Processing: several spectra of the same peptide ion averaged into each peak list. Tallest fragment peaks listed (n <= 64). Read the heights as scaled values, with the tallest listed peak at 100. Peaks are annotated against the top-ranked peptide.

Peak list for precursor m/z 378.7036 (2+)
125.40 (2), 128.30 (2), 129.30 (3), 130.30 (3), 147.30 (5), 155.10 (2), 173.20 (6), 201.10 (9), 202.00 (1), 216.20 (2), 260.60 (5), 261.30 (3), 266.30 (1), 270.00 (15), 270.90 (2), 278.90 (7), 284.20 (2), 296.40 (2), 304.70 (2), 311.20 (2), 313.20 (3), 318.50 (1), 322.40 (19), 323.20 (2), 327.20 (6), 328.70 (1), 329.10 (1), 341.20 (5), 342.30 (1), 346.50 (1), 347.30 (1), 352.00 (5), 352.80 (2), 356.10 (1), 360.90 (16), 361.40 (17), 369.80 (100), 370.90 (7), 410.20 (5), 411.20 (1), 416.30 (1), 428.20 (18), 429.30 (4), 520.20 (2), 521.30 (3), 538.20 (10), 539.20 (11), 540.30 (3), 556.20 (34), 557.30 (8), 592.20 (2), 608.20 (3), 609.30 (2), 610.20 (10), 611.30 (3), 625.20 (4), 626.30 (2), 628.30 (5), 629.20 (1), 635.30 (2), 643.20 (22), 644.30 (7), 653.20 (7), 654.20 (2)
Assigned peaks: [(173.20, "a2"), (201.10, "b2"), (322.40, "y6++"), (341.20, "y3"), (369.80, "precursor-H2O++"), (410.20, "y4-H2O"), (428.20, "y4"), (429.30, "y4 isotope"), (538.20, "y5-H2O"), (539.20, "y5-NH3"), (540.30, "y5-NH3 isotope"), (556.20, "y5"), (557.30, "y5 isotope"), (610.20, "b6"), (611.30, "b6 isotope"), (625.20, "y6-H2O"), (643.20, "y6"), (644.30, "y6 isotope")]
First choice: LSQSGHK
Chance of being right: 99%
Theoretical neutral mass: 755.3926 Da
Matched intensity: 63%
Source protein: DNA-directed RNA polymerase subunit beta (rpoB, P0A8V2)

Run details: Species: Escherichia coli. Precursors were fragmented using CID. Fragment tolerance: 0.5 m/z.